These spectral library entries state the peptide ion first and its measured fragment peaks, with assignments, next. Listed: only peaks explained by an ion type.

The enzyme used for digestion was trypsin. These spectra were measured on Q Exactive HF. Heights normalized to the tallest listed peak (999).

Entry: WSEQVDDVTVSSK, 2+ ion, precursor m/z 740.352
159.092:999 = immonium W
129.102:903 = y1-H2O
321.177:440 = y3
850.410:248 = y8
521.296:233 = y5
147.113:204 = y1
420.247:153 = y4
949.479:140 = y9
130.087:139 = y1-NH3
735.387:133 = y7
385.150:123 = b3-H2O
234.145:115 = y2
330.130:107 = internal VDD
620.367:104 = y6
Posterior probability: 0.99